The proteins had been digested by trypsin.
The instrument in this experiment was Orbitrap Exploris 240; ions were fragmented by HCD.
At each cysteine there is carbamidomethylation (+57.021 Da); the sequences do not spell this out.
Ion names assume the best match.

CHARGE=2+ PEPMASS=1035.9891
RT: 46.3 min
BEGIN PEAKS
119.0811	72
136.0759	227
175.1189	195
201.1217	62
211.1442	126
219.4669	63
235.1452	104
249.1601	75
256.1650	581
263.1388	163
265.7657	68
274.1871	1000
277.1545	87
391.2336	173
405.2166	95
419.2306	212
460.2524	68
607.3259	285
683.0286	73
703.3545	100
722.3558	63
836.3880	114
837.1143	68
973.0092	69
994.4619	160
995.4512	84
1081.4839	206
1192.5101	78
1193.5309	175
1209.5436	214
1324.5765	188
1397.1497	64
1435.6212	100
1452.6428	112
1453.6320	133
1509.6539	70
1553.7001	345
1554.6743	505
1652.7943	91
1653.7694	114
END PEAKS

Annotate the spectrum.
y1+ +R	175.1189
y2+ +V	274.1871
y4+ +AD	460.2524
y5+ +F	607.3259
y6+ +D	722.3558
y7+ +N	836.3880
y9+ +SA	994.4619
y10+ +S	1081.4839
y11+ +Q	1209.5436
y12+ +D	1324.5765
y13+ +Q	1452.6428
y14+ +T	1553.7001
b3+ +AAI	256.1650
b4+ +Y	419.2306
y11-NH3+	1192.5101
y13-NH3+	1435.6212
a4+	391.2336
internal-VT	201.1217
internal-YV-CO	235.1452
internal-IY-CO	249.1601
internal-YV	263.1388
internal-IY	277.1545
immonium Y	136.0759

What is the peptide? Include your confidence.
AAIYVTQDQSSANDFADVR (confident)

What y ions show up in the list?
y1, y2, y4, y5, y6, y7, y9, y10, y11, y12, y13 and y14.

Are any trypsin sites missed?
None present.

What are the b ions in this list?
b3 and b4.

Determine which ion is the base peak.
The ion observed at m/z 274.1871 is y2+. It represents the last 2 residues (VR), charge 1+.